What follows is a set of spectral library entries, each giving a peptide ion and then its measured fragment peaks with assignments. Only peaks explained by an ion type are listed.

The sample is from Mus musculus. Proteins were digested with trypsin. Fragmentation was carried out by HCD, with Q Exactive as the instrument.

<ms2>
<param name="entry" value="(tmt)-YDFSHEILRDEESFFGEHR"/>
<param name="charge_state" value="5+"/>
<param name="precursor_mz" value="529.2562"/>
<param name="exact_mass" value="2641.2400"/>
<Mz>102.055 110.072 112.087 120.081 136.076 156.593 157.108 158.092 175.119 212.109 230.170 249.098 249.624 267.109 294.167 295.152 312.178 323.159 393.234 431.209 440.214 480.232 498.242 504.735 508.261 545.605 561.275 588.619 645.310 655.329 714.366 724.350 742.360 753.382 753.886 817.902 882.425 916.936 925.939</Mz>
<I>0.031 0.256 0.014 1.000 0.031 0.028 0.012 0.021 0.151 0.018 0.043 0.023 0.019 0.017 0.022 0.015 0.175 0.015 0.020 0.020 0.038 0.015 0.156 0.060 0.156 0.013 0.011 0.026 0.053 0.042 0.014 0.035 0.067 0.017 0.018 0.023 0.034 0.044 0.018</I>
<label>"imm(E)" "imm(H)" "imm(R-NH3)" "imm(F)" "imm(Y)" "y2²⁺" "y1-H2O" "y1-NH3" "y1" "y3-H2O²⁺" "whole tag" "internal-HE-H2O" "y4²⁺" "internal-HE" "y2-H2O" "y2-NH3" "y2" "y5²⁺" "b1" "b5-H2O²⁺" "b5²⁺" "y4-H2O" "y4" "b6²⁺" "b2" "b11³⁺" "b7²⁺" "b12³⁺" "y5" "b3" "a4" "b4-H2O" "b4" "b10²⁺" "b10²⁺ isotope" "b11²⁺" "b12²⁺" "b13-H2O²⁺" "b13²⁺"</label>
</ms2>
Confidence in the match: 0.99